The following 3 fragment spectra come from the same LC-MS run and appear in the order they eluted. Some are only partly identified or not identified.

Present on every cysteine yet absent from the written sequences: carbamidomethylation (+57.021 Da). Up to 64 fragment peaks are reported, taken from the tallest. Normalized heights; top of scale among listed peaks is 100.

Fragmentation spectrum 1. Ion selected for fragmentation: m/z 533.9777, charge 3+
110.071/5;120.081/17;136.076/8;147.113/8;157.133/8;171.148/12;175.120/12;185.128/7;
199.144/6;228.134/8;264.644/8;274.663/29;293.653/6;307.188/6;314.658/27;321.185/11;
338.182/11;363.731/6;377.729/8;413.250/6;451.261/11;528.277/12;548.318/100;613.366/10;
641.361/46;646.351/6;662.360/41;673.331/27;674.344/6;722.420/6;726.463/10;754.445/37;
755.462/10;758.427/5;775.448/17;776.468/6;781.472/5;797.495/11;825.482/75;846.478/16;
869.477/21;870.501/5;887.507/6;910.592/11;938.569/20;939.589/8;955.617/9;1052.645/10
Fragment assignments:
- 136.08: imm. Y
- 157.13: int IA-CO
- 175.12: y1
- 185.13: int IA
- 228.13: int LN
- 264.64: b4²⁺
- 274.66: y4²⁺
- 321.19: b5²⁺
- 338.18: y2
- 377.73: b6²⁺
- 413.25: b3
- 451.26: y3
- 528.28: b4
- 548.32: y4
- 613.37: a5
- 641.36: b5
- 662.36: y5
- 754.45: b6
- 775.45: y6
- 825.48: b7
- 846.48: y7
- 938.57: b8
Candidate sequences:
1. [Acetyl]-TIRDIIALNPLYR: confident
Modifications: acetylation on the N-terminus

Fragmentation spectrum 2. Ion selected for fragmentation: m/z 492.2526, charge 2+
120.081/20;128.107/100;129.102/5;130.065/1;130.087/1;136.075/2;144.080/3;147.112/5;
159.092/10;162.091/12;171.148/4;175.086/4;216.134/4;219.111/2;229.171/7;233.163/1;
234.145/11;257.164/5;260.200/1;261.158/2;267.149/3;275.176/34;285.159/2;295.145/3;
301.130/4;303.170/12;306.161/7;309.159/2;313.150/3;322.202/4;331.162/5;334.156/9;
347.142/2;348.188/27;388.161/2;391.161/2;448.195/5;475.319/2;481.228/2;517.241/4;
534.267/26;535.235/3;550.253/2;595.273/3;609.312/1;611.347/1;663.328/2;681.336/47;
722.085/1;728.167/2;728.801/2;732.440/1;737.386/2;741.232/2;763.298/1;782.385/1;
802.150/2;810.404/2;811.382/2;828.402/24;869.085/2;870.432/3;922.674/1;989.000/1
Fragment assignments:
- 120.08: imm. F
- 128.11: a1
- 129.10: y1-H2O
- 130.09: y1-NH3
- 147.11: y1
- 159.09: imm. W
- 216.13: y2-H2O
- 234.15: y2
- 267.15: int FF-CO
- 275.18: a2
- 285.16: b2-H2O
- 295.15: int FF
- 301.13: int WN
- 303.17: b2
- 306.16: int FW-CO
- 331.16: y3-NH3
- 334.16: int FW
- 348.19: y3
- 388.16: int WNS
- 448.20: int FWN
- 517.24: y4-NH3
- 534.27: y4
- 663.33: y5-H2O
- 681.34: y5
- 811.38: y6-NH3
- 828.40: y6
Candidate sequences:
1. [Acetyl]-LFFWNSK: confident
Modifications: acetylation on the N-terminus

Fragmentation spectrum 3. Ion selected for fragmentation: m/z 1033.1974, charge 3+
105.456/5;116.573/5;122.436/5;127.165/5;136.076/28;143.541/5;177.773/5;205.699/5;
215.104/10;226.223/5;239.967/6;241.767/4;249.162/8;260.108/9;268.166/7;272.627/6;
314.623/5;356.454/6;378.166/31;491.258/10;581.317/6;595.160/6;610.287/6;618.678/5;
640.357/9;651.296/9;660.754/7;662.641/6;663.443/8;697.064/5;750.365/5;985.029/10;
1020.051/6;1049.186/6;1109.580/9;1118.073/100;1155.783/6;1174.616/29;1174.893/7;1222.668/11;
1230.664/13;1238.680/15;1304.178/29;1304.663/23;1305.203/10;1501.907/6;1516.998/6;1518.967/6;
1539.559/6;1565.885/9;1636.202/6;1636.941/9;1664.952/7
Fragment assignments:
- 136.08: imm. Y
- 215.10: b2
- 260.11: int MQ
- 268.17: int PVA
- 378.17: b3
- 491.26: b4
- 750.37: b6
- 1109.58: y20-NH3²⁺
- 1118.07: y20²⁺
- 1174.62: y21²⁺
- 1304.18: y23²⁺
Candidate sequences:
1. VDYLMQLPVAMEAATNKDELIAYELTR: tentative

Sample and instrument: Sample source (organism): Homo sapiens. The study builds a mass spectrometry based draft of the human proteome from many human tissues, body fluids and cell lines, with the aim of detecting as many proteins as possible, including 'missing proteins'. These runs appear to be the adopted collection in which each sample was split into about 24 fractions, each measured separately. Digestion: trypsin. The fragments were produced by HCD.